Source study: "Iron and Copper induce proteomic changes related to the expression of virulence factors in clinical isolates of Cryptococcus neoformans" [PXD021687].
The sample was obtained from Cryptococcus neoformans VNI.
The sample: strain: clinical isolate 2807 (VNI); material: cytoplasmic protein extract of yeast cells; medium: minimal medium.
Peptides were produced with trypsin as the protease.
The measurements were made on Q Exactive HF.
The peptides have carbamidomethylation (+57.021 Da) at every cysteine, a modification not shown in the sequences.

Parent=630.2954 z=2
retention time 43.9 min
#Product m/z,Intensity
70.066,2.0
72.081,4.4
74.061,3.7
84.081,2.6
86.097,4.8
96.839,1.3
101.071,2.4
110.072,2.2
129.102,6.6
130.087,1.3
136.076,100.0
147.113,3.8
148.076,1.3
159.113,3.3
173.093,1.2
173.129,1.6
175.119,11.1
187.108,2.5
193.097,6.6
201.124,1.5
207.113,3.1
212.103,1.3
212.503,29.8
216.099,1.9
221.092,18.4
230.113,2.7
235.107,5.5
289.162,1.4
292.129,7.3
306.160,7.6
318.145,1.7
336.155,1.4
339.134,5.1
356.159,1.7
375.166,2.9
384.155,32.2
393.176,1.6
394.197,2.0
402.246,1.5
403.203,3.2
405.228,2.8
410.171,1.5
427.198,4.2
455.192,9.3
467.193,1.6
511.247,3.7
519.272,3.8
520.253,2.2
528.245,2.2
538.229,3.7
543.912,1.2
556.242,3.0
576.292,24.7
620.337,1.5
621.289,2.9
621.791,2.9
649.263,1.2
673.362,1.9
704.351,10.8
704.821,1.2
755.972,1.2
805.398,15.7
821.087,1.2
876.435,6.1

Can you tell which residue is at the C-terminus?
The residue is arginine (R).

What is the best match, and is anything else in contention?
* YGYATQGNVMR (very strong)

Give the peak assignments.
72.081: Imm-V; 74.061: Imm-T; 101.071: Imm-Q; 136.076: Imm-Y; 173.093: int(AT); 175.119: y1; 193.097: a2; 207.113: int(YA-CO); 212.103: int(TQ-H2O); 221.092: b2; 230.113: int(TQ); 235.107: int(YA); 292.129: int(GYA); 306.160: y2; 318.145: int(YAT-H2O); 336.155: int(YAT); 356.159: a3; 384.155: b3; 393.176: int(GYAT); 394.197: y7-H2O 2+; 403.203: y7 2+; 405.228: y3; 427.198: a4; 455.192: b4; 511.247: y9-H2O 2+; 519.272: y4; 520.253: y9 2+; 528.245: a5; 538.229: b5-H2O; 556.242: b5; 576.292: y5; 621.289: precursor-H2O 2+; 621.791: precursor-H2O 2+ isotope; 704.351: y6; 805.398: y7; 876.435: y8

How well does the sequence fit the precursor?
We calculate m/z 630.2955, so the error is -0.2 ppm.